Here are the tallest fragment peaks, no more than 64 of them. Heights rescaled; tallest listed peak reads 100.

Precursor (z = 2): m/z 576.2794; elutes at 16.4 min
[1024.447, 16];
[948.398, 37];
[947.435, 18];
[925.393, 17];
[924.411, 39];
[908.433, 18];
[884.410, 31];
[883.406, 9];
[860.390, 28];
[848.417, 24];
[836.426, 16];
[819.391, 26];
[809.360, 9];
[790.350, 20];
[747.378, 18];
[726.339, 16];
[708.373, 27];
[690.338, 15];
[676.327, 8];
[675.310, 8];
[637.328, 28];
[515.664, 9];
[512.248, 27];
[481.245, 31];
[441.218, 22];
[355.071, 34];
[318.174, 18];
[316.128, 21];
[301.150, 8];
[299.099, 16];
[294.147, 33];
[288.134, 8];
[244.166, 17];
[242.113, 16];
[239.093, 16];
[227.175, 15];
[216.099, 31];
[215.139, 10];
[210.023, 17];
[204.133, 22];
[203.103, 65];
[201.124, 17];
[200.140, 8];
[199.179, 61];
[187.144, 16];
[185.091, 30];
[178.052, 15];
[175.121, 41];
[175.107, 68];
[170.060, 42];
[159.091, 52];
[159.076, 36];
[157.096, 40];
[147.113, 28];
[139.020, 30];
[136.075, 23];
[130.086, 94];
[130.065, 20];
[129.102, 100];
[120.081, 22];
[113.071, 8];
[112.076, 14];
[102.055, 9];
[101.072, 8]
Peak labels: [(147.113, "y1 +K"), (204.133, "y2 +G"), (318.174, "y3 +N"), (481.245, "y4 +Y"), (637.328, "y6 +GV"), (708.373, "y7 +A"), (836.426, "y8 +Q"), (316.128, "b2 +WE"), (129.102, "y1-H2O"), (130.086, "y1-NH3"), (301.150, "y3-NH3"), (819.391, "y8-NH3"), (288.134, "a2"), (101.072, "imm Q"), (102.055, "imm E"), (136.075, "imm Y"), (159.091, "imm W")]
Call: WEQAGVYNGK
ID confidence: very strong
Not ruled out: -
Modified residues: none
Elemental formula: C52H74N14O16
Precursor error: +3.1 ppm
Bonds covered: 7 of 9
From protein: Bacillopeptidase F (bpr, P16397)
Position in protein: 735-744
Taxon: Bacillus subtilis
Observed mass: 1150.544 Da
Peptide ends: one end was not made by the enzyme

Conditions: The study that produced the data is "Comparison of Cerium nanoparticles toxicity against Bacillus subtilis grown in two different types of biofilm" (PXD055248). Biological source: Bacillus subtilis. The peptides result from digestion with trypsin. The mass spectrometer used for acquisition was Q Exactive.